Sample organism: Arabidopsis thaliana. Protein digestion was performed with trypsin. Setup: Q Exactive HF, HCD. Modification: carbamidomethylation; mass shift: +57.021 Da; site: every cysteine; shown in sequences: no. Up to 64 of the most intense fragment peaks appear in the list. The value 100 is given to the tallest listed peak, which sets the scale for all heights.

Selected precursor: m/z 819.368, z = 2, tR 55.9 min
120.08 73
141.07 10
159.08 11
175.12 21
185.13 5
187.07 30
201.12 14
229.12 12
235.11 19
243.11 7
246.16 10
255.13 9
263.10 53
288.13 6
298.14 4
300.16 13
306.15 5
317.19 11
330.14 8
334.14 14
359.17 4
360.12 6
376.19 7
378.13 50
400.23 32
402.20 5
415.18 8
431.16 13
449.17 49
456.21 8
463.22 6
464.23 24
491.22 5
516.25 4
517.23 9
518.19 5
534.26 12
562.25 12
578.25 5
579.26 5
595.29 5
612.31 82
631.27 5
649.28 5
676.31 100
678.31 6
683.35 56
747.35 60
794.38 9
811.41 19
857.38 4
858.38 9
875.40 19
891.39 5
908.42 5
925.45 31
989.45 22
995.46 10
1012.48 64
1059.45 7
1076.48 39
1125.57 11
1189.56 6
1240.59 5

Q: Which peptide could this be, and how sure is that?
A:
1) ADFDLSNQAPDM(+15.99)AAR (0.99)

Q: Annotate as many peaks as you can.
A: y6 676.31 | y6-CH4SO 612.31 | F immonium 120.08 | y10-CH4SO 1012.48 | y7 747.35 | y7-CH4SO 683.35 | DF internal 263.10 | DFD internal 378.13 | b4 449.17 | y10 1076.48 | y4-CH4SO 400.23 | y9-CH4SO 925.45 | b2 187.07 | y4 464.23 | y9 989.45 | y1 175.12 | y8 875.40 | y8-CH4SO 811.41 | DF-CO internal 235.11 | LS internal 201.12 | b3 334.14 | b4-H2O 431.16 | DL internal 229.12 | a5 534.26 | b5 562.25 | a2 159.08 | y11-CH4SO 1125.57 | y3 317.19 | y2 246.16 | y8-NH3 858.38 | SNQ internal 330.14 | FDL internal 376.19 | NQ internal 243.11 | y11 1189.56 | FDLS internal 463.22 | y11^2 595.29 | y12-CH4SO 1240.59 | a3 306.15 | b6-H2O 631.27 | y5 579.26 | b6 649.28 | b8 891.39

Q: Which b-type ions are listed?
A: b2, b3, b4, b5, b6 and b8.